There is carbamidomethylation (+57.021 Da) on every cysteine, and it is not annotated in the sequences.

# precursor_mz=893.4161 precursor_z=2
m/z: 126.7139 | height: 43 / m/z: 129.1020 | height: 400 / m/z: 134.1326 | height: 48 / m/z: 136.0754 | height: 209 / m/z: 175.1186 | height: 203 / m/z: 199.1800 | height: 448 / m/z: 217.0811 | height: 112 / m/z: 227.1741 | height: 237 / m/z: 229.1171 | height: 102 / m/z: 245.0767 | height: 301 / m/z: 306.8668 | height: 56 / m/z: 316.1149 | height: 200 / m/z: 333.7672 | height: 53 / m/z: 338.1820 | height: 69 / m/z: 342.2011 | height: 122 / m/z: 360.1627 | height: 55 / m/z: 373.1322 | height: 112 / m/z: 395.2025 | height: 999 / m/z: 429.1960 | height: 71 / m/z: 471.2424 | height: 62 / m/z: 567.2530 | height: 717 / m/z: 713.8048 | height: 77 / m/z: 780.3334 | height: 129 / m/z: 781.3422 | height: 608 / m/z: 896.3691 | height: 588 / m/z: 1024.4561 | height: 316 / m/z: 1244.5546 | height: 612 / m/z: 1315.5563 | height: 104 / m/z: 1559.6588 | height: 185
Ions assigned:
  175.1186 y1
  338.1820 y2
  395.2025 y3
  567.2530 y5
  781.3422 y7
  896.3691 y8
  1024.4561 y9
  1244.5546 y11
  1559.6588 y14
  780.3334 y14^2
  227.1741 b2
  342.2011 b3
  471.2424 b4
  713.8048 y13-H2O^2
  199.1800 a2
  217.0811 int(DE-CO)
  229.1171 int(LD)
  245.0767 int(DE)
  316.1149 int(DEA)
  373.1322 int(DEAG)
  429.1960 int(LDEA)
  136.0754 Y immonium
Matches:
* LLDEAGYKDVDGDGYR - firm
PTMs: none
Molecular formula: C77H116N20O29
Residues whose order the peaks leave open: G6-Y7, V10-D11, G12-D13

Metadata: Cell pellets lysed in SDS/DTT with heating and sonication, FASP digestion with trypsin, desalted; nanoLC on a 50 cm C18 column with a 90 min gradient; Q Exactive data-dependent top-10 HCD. Digested with trypsin. The instrument used was Q Exactive.